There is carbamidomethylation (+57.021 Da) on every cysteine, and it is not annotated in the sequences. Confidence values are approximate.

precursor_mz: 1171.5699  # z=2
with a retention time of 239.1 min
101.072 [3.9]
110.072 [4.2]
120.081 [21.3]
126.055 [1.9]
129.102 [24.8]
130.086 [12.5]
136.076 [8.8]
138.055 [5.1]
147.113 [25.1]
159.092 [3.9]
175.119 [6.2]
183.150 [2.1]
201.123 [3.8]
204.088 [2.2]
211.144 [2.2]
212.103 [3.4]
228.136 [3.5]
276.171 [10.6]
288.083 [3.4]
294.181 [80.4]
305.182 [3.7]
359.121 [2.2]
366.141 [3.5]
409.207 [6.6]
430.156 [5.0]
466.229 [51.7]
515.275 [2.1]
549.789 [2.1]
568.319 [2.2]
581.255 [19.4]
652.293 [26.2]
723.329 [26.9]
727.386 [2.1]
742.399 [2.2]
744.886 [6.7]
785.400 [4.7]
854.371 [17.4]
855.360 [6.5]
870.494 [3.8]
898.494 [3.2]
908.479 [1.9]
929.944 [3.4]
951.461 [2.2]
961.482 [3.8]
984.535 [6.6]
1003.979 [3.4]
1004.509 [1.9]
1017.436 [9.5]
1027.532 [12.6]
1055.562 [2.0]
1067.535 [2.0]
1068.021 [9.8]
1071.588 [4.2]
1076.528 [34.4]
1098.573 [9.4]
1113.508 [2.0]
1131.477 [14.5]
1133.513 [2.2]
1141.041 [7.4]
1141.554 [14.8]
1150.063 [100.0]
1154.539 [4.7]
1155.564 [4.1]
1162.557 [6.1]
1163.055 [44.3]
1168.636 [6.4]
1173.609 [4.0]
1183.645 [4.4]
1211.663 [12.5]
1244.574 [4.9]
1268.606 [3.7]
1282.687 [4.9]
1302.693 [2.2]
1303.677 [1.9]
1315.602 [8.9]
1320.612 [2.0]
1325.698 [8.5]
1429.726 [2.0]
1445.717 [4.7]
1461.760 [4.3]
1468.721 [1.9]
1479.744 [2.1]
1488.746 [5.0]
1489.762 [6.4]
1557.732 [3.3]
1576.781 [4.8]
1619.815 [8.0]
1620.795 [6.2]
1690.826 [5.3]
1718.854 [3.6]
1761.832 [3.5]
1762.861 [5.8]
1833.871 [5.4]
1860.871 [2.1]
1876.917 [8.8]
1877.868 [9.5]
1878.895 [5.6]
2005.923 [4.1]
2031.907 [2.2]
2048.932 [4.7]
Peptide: [Carbamyl]-FPNRLNLEAINYMAADGDFK [99%]
Modifications: carbamylation on the N-terminus
Elemental formula: C104H156N28O32S
Calculated mass: 2341.1161 Da
Precursor mass error: +3.9 ppm
Bonds covered: 15 of 19
Protein's organism: Homo sapiens
Neutral mass: 2341.125 Da
Ion assignments: 147.113 y1; 294.181 y2; 409.207 y3; 466.229 y4; 581.255 y5; 652.293 y6; 723.329 y7; 854.371 y8; 1017.436 y9; 1131.477 y10; 1244.574 y11; 1315.602 y12; 1557.732 y14; 1076.528 y19^2; 785.400 b6; 898.494 b7; 1027.532 b8; 1098.573 b9; 1211.663 b10; 1325.698 b11; 1488.746 b12; 744.886 b12^2; 1619.815 b13; 1690.826 b14; 1876.917 b16; 2048.932 b18; 129.102 y1-H2O; 130.086 y1-NH3; 276.171 y2-H2O; 1067.535 y19-H2O^2; 1068.021 y19-NH3^2; 929.944 b16-H2O^2; 2031.907 b18-NH3; 870.494 a7; 1162.557 parent-H2O^2; 1163.055 parent-NH3^2; 212.103 internal PN; 228.136 internal LN; 288.083 internal DGD; 359.121 internal ADGD; 120.081 immonium F; 136.076 immonium Y; 1489.762 b12 isotope

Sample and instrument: organism=Homo sapiens. Proteolytic enzyme: trypsin. Method used for fragmentation: HCD.